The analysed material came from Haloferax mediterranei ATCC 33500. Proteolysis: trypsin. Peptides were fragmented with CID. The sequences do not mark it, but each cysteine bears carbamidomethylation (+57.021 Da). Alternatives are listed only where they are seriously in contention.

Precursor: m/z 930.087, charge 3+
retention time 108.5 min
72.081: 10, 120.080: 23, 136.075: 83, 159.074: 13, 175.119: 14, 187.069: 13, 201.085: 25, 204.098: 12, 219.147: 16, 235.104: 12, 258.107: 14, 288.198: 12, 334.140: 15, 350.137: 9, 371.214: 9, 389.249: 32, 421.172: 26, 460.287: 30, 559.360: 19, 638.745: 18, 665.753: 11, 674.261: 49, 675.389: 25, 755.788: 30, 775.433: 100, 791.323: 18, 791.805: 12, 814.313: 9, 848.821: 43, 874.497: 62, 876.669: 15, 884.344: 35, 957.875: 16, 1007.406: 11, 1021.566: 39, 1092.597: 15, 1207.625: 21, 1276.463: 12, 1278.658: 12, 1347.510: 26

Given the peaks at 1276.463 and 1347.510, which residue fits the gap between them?
Peak-to-peak difference 71.047; matches alanine (A), residue mass 71.037.

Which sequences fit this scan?
AEMDETHEAFDAYADAFVTDVATLR - very high

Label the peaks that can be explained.
V immonium: 72.081
F immonium: 120.080
Y immonium: 136.075
y1: 175.119
internal DA: 187.069
b2: 201.085
internal ADA: 258.107
y2: 288.198
internal AFD: 334.140
y3: 389.249
internal DAYA: 421.172
y4: 460.287
y5: 559.360
b11(2+): 638.745
b12(2+): 674.261
b13(2+): 755.788
y7: 775.433
b14(2+): 791.323
b7: 814.313
b15(2+): 848.821
y8: 874.497
b16(2+): 884.344
b17(2+): 957.875
b18(2+): 1007.406
y9: 1021.566
y10: 1092.597
y11: 1207.625
b11: 1276.463
y12: 1278.658
b12: 1347.510

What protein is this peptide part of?
Gas vesicle protein C (gvpC, Q02228), residues 116 to 140.

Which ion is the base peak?
m/z 775.433 is y7: the last 7 residues (TDVATLR), charge 1+.

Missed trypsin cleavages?
None.